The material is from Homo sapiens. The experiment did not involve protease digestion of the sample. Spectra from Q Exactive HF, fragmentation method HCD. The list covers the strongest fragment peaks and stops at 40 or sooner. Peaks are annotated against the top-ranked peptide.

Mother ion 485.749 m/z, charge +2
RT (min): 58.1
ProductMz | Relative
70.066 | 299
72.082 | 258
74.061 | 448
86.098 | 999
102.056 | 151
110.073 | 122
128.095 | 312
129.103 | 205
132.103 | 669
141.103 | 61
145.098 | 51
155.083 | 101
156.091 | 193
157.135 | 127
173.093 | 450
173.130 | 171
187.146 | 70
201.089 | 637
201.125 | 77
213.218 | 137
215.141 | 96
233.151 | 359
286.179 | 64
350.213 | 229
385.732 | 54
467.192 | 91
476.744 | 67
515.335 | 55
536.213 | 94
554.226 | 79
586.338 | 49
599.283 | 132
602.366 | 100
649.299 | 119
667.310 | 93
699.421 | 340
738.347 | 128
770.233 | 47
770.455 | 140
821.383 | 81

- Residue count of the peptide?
  Residues: 9.

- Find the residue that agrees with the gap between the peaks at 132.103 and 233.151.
  It works out to 101.048, which fits threonine (T) (residue mass 101.048).

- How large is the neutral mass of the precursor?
  It is 969.483 Da, since (m/z − 1.00728) × 2 gives that value.

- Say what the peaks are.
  {"y1": 132.10, "y2": 233.15, "b2": 201.09, "b4": 467.19, "b5": 554.23, "b6": 667.31, "b7": 738.35, "y2-H2O": 215.14, "y3-H2O": 286.18, "b5-H2O": 536.21, "b6-H2O": 649.30, "b8-H2O": 821.38, "a2": 173.09, "precursor-H2O²⁺": 476.74, "internal SI-CO": 173.13, "internal SI": 201.13, "T immonium": 74.06, "L/I immonium": 86.10, "E immonium": 102.06, "H immonium": 110.07}

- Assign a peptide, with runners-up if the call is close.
  AEEHSIATL
Probability correct: 99%

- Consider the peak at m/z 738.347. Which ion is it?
  It is b7 at m/z 738.347: the first 7 residues (AEEHSIA), charge 1+.

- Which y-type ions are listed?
  y1 and y2.

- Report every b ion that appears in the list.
  b2, b4, b5, b6 and b7.